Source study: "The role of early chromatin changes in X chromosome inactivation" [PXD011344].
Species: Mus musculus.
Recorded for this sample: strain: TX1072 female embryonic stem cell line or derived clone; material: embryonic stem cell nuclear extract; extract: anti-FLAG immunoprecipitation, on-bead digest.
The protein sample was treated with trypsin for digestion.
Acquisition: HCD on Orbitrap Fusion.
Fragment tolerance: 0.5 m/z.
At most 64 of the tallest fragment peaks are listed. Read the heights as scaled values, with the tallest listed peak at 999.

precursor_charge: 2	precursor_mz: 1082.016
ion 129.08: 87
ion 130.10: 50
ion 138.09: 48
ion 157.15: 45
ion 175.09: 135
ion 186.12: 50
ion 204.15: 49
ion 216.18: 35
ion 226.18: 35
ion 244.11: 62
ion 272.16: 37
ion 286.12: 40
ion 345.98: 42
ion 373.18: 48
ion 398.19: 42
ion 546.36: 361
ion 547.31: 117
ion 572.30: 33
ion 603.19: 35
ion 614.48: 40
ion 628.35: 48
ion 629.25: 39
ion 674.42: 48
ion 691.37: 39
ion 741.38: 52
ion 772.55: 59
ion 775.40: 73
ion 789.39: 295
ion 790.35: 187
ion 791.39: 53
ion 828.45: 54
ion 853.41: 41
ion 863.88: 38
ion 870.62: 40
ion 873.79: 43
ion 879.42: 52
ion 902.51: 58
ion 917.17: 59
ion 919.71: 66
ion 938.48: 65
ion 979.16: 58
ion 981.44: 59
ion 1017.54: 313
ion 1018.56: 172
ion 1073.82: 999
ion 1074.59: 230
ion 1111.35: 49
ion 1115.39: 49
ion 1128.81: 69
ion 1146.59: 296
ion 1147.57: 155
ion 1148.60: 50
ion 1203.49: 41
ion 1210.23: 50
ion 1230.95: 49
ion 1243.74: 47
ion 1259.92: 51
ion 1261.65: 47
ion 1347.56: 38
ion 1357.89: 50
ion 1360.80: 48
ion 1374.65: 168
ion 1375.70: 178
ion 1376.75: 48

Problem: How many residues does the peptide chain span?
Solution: Length: 18 residues.

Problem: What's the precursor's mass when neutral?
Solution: That works out to 2162.017 Da: (m/z − 1.00728) × 2.

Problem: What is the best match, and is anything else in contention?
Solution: REFQLDLDEIENDNGTVR
Conf.: confident, 99%
Lower-ranked matches: none

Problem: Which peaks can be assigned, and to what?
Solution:
129.08: a(1)
157.15: y(1)-H2O
175.09: y(1)
286.12: b(2)
546.36: y(5)
547.31: y(5) iso1
674.42: b(5)
775.40: y(7)
789.39: b(6)
790.35: b(6) iso1
902.51: b(7)
1017.54: y(9) or b(8)
1146.59: y(10) or b(9)
1261.65: y(11)
1360.80: a(11)
1374.65: y(12)
1375.70: y(12) iso1

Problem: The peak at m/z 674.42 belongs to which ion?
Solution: Identity of m/z 674.42: b(5) - the first 5 residues (REFQL), charge 1+.

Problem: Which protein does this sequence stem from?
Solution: Cytoskeleton-associated protein 5 (Ckap5, A2AGT5), residues 1482 to 1499.